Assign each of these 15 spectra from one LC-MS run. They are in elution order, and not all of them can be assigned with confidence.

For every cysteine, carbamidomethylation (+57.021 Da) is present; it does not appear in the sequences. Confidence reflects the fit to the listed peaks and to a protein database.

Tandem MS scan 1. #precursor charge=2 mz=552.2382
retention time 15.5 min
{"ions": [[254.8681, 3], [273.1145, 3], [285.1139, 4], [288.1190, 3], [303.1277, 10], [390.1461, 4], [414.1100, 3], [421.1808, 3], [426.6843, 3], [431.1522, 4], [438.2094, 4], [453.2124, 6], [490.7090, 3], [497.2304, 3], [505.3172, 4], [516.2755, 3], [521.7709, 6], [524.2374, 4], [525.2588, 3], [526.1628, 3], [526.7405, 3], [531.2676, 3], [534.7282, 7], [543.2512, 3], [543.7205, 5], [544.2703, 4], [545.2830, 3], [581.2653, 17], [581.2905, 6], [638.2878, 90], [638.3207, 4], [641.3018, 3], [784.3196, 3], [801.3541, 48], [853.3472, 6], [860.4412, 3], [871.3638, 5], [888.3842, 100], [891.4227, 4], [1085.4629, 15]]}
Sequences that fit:
1. SQSYGGAYDR [99%]
Mods: none; Theoretical neutral mass: 1102.4680 Da; Share of listed intensity explained: 72%; Bonds covered: 6 of 9; Protein: 17 kDa surface antigen (CCNA_01386, A0A0H3C987); Order taken from the database: S1-Q2, Y8-R10
Annotated peaks: 453.21 is y3, 524.24 is y4, 581.27 is y5, 638.29 is y6, 801.35 is y7, 888.38 is y8, 303.13 is b3, 273.11 is y2-NH3, 784.32 is y7-NH3, 871.36 is y8-NH3, 285.11 is b3-H2O, 543.72 is p-NH3++

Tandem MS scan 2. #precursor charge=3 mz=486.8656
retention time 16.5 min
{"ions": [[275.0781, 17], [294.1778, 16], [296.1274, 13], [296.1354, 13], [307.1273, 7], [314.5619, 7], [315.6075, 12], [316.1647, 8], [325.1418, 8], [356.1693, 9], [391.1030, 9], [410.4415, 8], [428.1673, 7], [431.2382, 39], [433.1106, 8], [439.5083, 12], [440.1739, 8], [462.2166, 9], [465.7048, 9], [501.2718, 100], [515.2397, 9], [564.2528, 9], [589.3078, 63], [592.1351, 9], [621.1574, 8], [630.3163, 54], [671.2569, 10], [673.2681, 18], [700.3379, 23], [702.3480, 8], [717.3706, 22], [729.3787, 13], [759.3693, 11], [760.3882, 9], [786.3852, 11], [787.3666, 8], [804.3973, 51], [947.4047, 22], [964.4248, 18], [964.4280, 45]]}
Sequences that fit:
1. NCGYCSQSAHFK [99%]
Mods: only the fixed ones; Theoretical neutral mass: 1457.5816 Da; Share of listed intensity explained: 47%; Bonds covered: 8 of 11; Protein: Biotin synthase (bioB, B8H640); Order taken from the database: N1-C2, S8-A9, F11-K12
Annotated peaks: 294.18 is y2, 431.24 is y3, 589.31 is y5, 717.37 is y6, 804.40 is y7, 964.43 is y8, 564.25 is y9++, 275.08 is b2, 700.34 is y6-NH3, 786.39 is y7-H2O, 787.37 is y7-NH3, 947.40 is y8-NH3, 296.14 is internal SAH, 356.17 is internal AHF

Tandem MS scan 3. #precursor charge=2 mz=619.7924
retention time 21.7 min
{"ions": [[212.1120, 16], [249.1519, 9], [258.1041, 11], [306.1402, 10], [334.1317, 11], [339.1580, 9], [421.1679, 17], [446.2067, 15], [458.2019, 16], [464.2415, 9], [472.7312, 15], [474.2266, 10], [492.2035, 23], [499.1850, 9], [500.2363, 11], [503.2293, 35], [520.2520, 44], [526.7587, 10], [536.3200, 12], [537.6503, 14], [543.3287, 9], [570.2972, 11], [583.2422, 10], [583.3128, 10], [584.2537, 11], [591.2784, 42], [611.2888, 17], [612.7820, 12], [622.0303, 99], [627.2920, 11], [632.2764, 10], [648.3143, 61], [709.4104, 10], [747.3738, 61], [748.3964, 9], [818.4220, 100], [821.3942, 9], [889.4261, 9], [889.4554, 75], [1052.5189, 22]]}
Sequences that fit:
1. DAYAAVQGNAMK [99%]
Mods: none; Theoretical neutral mass: 1237.5761 Da; Share of listed intensity explained: 58%; Bonds covered: 6 of 11; Protein: Adenylosuccinate lyase (CCNA_02572, A0A0H3CCG5); Order taken from the database: D1-A2, G8-K12
Annotated peaks: 520.25 is y5, 648.31 is y6, 747.37 is y7, 818.42 is y8, 889.46 is y9, 1052.52 is y10, 526.76 is y10++, 421.17 is b4, 492.20 is b5, 591.28 is b6, 446.21 is y4-NH3, 503.23 is y5-NH3, 611.29 is p-NH3++

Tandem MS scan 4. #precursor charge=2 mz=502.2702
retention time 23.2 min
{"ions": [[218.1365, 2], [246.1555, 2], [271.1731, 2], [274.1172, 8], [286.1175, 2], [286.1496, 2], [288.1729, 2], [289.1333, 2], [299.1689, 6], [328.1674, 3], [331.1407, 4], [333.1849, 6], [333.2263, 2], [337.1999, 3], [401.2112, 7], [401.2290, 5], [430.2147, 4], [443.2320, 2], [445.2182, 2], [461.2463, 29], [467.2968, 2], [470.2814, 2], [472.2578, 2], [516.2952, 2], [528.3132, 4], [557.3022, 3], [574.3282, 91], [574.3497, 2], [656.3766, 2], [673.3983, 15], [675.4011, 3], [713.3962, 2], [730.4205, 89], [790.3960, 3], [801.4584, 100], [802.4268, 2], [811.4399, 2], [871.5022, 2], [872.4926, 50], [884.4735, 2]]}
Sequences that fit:
1. MAAGVLQSAR [99%]
Mods: none; Theoretical neutral mass: 1002.5280 Da; Share of listed intensity explained: 89%; Bonds covered: 8 of 9; Protein: LacI-family transcriptional regulator (CCNA_01556, A0A0H3C7Q7); Order taken from the database: A9-R10
Annotated peaks: 246.16 is y2, 333.18 is y3, 461.25 is y4, 574.33 is y5, 673.40 is y6, 337.20 is y6++, 730.42 is y7, 801.46 is y8, 401.23 is y8++, 872.49 is y9, 274.12 is b3, 331.14 is b4, 430.21 is b5, 443.23 is y4-H2O, 557.30 is y5-NH3, 656.38 is y6-NH3, 713.40 is y7-NH3, 299.17 is internal AAGV

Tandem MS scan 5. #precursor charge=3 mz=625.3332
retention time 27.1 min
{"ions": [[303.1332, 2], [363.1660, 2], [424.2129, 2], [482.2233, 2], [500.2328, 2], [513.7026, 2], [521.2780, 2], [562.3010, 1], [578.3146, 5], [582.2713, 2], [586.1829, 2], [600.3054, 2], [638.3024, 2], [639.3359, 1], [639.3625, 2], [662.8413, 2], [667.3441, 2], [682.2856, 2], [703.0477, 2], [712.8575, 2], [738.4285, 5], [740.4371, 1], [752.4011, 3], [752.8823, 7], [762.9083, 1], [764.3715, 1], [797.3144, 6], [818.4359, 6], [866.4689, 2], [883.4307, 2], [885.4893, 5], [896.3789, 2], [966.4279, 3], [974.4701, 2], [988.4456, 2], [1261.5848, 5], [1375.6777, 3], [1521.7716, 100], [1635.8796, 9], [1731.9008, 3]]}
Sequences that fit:
1. AAPIPTAQ[Deamidated]THFVNGHALK [85%]
2. other [15%]
Mods: deamidation on Q8; Theoretical neutral mass: 1872.9846 Da; Share of listed intensity explained: 64%; Bonds covered: 7 of 17; Protein: Peptide methionine sulfoxide reductase MsrA 1 (msrA1, Q9A9I6); Order taken from the database: P3-I4, T6-Q8, T9-H10, N13-K18
Annotated peaks: 639.36 is y6, 738.43 is y7, 885.49 is y8, 562.30 is y10++, 712.86 is y13++, 1521.77 is y14, 1731.90 is y16, 866.47 is y16++, 752.40 is y14-H2O++, 752.88 is y14-NH3++, 500.23 is internal PTAQ[Deamidated]T

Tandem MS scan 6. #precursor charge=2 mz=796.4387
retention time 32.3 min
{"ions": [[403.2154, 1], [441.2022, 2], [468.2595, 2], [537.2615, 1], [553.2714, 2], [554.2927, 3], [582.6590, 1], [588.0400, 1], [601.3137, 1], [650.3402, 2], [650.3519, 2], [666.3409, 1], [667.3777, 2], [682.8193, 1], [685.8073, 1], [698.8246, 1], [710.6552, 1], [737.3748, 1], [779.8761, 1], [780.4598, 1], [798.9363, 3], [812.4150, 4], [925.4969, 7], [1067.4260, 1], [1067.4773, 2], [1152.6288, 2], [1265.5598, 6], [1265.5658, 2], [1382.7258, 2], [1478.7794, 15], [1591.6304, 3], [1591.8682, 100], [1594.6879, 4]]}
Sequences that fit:
1. IPAGTNIIYTSSVAGK [90%]
Mods: none; Theoretical neutral mass: 1590.8617 Da; Share of listed intensity explained: 76%; Bonds covered: 5 of 15; Protein: TonB-dependent outer membrane receptor ChvT (chvT, A0A0H3CCA6); Order taken from the database: P2-T5, Y9-K16
Annotated peaks: 812.42 is y8, 925.50 is y9, 1152.63 is y11, 1478.78 is y15, 554.29 is b6, 667.38 is b7, 780.46 is b8, 537.26 is b6-NH3, 650.35 is b7-NH3, 1591.87 is p

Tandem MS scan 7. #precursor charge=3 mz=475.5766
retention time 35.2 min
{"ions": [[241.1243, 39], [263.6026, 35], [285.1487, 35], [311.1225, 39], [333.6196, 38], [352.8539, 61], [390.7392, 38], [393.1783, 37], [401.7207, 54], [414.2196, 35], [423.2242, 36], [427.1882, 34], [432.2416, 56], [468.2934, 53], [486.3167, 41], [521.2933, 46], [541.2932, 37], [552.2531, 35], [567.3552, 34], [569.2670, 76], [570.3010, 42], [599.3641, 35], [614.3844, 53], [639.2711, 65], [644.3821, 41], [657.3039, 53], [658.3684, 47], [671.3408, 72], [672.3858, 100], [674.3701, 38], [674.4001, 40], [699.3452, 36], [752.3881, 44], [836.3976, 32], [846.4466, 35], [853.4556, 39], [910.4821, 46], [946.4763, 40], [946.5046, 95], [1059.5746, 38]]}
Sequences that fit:
1. MAYITATHFLEK [45%]
2. other [55%]
Annotated peaks: 423.22 is y7++, 946.50 is y8, 1059.57 is y9, 414.22 is y7-H2O++, 521.29 is y9-H2O++

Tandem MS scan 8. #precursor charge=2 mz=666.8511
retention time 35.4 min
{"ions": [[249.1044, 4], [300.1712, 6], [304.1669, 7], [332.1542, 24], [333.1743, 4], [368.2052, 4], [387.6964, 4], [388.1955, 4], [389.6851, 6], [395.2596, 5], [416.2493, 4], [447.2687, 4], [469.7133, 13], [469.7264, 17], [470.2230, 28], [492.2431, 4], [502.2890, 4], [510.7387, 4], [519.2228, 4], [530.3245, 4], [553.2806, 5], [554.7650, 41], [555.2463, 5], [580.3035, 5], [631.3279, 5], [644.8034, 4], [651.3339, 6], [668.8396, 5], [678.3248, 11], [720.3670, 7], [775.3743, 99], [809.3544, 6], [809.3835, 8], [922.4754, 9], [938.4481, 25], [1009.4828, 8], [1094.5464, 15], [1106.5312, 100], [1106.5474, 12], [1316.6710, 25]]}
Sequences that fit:
1. LLPAYPGVSMQ[Deamidated]R [95%]
Mods: deamidation on Q11; Theoretical neutral mass: 1331.6908 Da; Share of listed intensity explained: 50%; Bonds covered: 6 of 11; Protein: Phosphoglycerate kinase (pgk, B8H4J9); Order taken from the database: G7-M10, Q11-R12
Annotated peaks: 304.17 is y2, 678.32 is y6, 775.37 is y7, 388.20 is y7++, 938.45 is y8, 469.73 is y8++, 1009.48 is y9, 1106.53 is y10, 395.26 is b4

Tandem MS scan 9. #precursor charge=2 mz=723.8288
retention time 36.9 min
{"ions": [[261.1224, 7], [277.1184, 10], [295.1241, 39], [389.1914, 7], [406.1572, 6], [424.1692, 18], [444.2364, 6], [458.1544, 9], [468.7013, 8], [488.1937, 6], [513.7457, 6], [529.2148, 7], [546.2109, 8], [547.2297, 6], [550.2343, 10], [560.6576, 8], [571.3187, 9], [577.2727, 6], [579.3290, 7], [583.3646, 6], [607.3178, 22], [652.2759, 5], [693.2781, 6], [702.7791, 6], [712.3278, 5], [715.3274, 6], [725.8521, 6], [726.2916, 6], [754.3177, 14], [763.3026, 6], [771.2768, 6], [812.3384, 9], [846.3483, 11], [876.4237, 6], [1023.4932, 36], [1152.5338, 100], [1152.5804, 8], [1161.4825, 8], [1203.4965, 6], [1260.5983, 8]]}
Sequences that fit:
1. GEVIAHPDGFEFE [80%]
2. other [20%]
Annotated peaks: 295.12 is y2, 424.17 is y3, 1260.60 is y11, 607.32 is b6, 876.42 is b9, 1023.49 is b10, 1152.53 is b11, 277.12 is y2-H2O, 406.16 is y3-H2O, 579.33 is a6, 715.33 is p-NH3++

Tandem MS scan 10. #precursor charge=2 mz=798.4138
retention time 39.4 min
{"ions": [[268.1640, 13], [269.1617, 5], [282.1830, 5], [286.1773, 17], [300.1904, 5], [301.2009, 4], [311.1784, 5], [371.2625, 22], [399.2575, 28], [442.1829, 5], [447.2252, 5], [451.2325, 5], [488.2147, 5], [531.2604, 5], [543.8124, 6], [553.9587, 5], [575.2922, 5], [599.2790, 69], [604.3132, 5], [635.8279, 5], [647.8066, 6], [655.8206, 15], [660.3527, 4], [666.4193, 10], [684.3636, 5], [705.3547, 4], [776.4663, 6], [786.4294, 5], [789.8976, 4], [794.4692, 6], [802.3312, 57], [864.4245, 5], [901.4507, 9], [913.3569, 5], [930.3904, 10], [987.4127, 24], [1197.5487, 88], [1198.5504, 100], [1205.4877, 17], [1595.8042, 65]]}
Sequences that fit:
1. VSVLPLGQPGHVDYD [90%]
Mods: none; Theoretical neutral mass: 1594.7991 Da; Share of listed intensity explained: 82%; Bonds covered: 6 of 14; Protein: TonB-dependent receptor (CCNA_03249, A0A0H3CBW4); Order taken from the database: V1-S2, P5-L6, P9-D15
Annotated peaks: 802.33 is y7, 930.39 is y8, 987.41 is y9, 1197.55 is y11, 599.28 is y11++, 655.82 is y12++, 705.35 is y13++, 286.18 is b3, 399.26 is b4, 666.42 is b7, 794.47 is b8, 913.36 is y8-NH3, 268.16 is b3-H2O, 776.47 is b8-H2O, 371.26 is a4, 789.90 is p-NH3++, 1595.80 is p, 300.19 is internal SVL, 1198.55 is y11 M+1

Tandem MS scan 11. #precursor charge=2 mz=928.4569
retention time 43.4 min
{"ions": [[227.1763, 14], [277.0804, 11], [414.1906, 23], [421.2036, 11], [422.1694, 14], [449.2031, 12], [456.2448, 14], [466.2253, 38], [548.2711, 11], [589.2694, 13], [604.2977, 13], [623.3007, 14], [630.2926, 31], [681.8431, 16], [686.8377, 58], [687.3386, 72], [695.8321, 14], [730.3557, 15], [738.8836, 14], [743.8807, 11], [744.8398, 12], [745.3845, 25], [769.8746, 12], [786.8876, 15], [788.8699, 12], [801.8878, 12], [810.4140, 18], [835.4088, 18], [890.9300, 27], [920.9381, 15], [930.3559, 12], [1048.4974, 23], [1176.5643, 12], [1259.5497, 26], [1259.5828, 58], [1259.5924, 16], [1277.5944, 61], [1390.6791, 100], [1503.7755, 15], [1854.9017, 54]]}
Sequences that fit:
1. VENALDKDYQTILNYG [90%]
Mods: none; Theoretical neutral mass: 1854.9000 Da; Share of listed intensity explained: 53%; Bonds covered: 7 of 15; Protein: Vitamin B12 receptor (CCNA_01826, A0A0H3C7I0); Order taken from the database: V1-A4, L5-Y9, N14-Y15
Annotated peaks: 466.23 is y4, 414.19 is b4, 1048.50 is b9, 1176.56 is b10, 1277.59 is b11, 1390.68 is b12, 1503.78 is b13, 890.93 is b15++, 449.20 is y4-NH3, 1259.59 is b11-H2O, 630.29 is b11-H2O++, 686.84 is b12-H2O++, 687.34 is b12-NH3++, 743.88 is b13-NH3++, 227.18 is internal IL

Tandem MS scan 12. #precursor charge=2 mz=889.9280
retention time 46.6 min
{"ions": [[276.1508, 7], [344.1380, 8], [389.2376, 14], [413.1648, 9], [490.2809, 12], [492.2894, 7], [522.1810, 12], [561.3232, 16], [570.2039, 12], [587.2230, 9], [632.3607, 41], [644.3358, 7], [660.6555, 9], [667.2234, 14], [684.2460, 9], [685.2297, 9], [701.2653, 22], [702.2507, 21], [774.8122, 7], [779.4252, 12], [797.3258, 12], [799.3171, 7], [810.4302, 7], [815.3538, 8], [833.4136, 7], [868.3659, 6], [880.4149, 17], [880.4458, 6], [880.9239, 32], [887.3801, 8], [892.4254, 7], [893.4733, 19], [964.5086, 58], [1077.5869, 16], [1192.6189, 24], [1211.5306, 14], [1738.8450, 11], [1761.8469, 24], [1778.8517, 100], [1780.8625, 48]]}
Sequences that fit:
1. LDDNQ[Deamidated]DLANFAATLEK [55%]
2. LDDN[Deamidated]QDLANFAATLEK [45%]
The doubt is over which residue is modified.
Protein: Isocitrate dehydrogenase [NADP] (CCNA_02607, A0A0H3C9I5)
Annotated peaks for the leading candidate: 276.15 is y2, 389.24 is y3, 490.28 is y4, 561.32 is y5, 632.36 is y6, 779.43 is y7, 893.47 is y8, 964.51 is y9, 1077.59 is y10, 1192.62 is y11, 587.22 is b5, 702.25 is b6, 815.35 is b7, 570.20 is b5-NH3, 684.25 is b6-H2O, 685.23 is b6-NH3, 797.33 is b7-H2O, 868.37 is b8-H2O, 880.92 is p-H2O++

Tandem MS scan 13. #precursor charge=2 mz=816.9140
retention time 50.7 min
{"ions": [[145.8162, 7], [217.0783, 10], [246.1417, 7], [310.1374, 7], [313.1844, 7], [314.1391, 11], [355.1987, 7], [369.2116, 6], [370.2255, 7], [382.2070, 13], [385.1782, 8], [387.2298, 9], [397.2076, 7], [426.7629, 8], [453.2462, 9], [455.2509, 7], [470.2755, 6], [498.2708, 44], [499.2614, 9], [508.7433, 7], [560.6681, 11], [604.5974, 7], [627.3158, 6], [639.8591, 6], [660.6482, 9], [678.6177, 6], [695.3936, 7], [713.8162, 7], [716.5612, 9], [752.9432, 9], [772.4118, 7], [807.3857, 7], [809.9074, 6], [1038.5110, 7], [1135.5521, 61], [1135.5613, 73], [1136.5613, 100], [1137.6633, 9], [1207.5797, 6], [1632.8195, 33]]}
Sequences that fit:
1. GGQALAPPDMYPLFR [30%]
2. other [70%]
Annotated peaks: 695.39 is y5, 1038.51 is y8, 1135.56 is y9, 498.27 is b6, 807.39 is b9, 470.28 is a6, 1632.82 is p, 1136.56 is y9 M+1

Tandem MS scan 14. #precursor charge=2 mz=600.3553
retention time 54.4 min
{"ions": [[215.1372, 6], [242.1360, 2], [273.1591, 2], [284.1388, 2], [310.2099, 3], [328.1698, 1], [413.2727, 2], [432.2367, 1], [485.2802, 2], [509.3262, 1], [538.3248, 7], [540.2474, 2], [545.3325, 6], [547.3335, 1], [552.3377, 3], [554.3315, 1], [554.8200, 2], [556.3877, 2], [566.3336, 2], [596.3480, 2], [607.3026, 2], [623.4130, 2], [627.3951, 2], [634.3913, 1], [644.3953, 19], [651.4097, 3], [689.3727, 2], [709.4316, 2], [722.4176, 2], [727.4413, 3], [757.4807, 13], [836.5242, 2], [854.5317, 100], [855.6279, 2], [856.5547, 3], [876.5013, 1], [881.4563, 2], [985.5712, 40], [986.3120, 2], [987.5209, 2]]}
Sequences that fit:
1. TLMPLVLDLGK [99%]
Mods: none; Theoretical neutral mass: 1198.6995 Da; Share of listed intensity explained: 78%; Bonds covered: 6 of 10; Protein: Tryptophan synthase beta chain (trpB, P12290); Order taken from the database: T1-L2, D8-K11
Annotated peaks: 432.24 is y4, 545.33 is y5, 644.40 is y6, 757.48 is y7, 854.53 is y8, 985.57 is y9, 215.14 is b2, 836.52 is y8-H2O, 328.17 is b3-H2O, 310.21 is internal PLV, 538.32 is internal PLVLD, 651.41 is internal PLVLDL

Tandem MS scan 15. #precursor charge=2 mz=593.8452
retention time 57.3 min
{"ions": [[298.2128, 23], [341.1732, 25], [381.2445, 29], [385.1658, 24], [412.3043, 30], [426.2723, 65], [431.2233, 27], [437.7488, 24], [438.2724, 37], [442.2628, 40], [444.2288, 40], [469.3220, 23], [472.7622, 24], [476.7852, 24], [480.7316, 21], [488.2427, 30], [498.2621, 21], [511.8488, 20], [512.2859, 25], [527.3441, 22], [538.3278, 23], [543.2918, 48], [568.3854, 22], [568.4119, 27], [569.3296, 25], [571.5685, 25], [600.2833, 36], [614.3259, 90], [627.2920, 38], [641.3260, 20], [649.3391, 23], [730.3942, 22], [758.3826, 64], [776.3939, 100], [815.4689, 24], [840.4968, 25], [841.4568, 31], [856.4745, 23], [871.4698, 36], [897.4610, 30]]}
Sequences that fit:
1. IALIGAGMIGGTL [75%]
2. other [25%]
Annotated peaks: 776.39 is y9, 298.21 is b3, 840.50 is b9, 442.26 is y5-H2O, 758.38 is y9-H2O, 871.47 is y10-H2O

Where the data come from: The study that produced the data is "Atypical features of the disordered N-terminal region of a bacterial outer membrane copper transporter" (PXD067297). Organism: Caulobacter vibrioides NA1000. Sample conditions: strain: NA1000; medium: PYE. The protease used was trypsin. The mass spectrometer used for acquisition was timsTOF Pro.